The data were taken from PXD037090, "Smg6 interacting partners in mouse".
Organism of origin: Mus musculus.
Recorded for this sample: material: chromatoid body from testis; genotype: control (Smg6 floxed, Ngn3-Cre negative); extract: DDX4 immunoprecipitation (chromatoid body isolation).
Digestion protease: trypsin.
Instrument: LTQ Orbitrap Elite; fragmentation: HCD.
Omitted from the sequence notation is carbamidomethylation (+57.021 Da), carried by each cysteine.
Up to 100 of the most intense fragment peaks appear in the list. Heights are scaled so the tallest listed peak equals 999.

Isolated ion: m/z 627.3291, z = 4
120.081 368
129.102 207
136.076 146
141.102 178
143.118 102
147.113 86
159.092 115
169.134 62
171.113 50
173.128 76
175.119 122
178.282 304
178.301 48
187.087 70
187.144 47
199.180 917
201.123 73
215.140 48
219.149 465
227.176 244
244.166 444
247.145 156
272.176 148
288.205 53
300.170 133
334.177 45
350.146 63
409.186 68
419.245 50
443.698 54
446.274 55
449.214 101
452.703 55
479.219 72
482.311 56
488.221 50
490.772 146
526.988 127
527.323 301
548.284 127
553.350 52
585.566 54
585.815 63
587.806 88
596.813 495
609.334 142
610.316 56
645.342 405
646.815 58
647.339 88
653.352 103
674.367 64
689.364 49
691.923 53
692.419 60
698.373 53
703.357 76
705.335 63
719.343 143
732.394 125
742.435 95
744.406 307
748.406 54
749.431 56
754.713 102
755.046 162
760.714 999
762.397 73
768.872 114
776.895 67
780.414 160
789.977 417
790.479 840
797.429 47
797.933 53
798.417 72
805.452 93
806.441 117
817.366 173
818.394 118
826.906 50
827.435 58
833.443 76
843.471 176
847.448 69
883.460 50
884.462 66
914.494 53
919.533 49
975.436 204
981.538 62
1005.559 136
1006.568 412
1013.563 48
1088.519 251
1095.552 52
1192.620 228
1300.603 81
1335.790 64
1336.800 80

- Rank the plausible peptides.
  LIPRDFWDSAIPDHVVPEMLR
Est. probability: 99%

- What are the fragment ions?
  imm(F) at 120.081 | imm(W) at 159.092 | y1 at 175.119 | a2 at 199.180 | b2 at 227.176 | y2 at 288.205 | internal PDH at 350.146 | y3 at 419.245 | internal PDHV at 449.214 | y8^2 at 490.772 | y4 at 548.284 | y10-18^2 at 587.806 | y10^2 at 596.813 | y5 at 645.342 | y11^2 at 653.352 | y13^2 at 732.394 | b6 at 742.435 | y6 at 744.406 | y19^3 at 760.714 | y20^3 at 798.417 | internal PRDFWD at 817.366 | y7 at 843.471 | y9 at 1095.552 | y10 at 1192.620

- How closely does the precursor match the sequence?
  Calculated m/z 627.3282 implies an error of +1.4 ppm.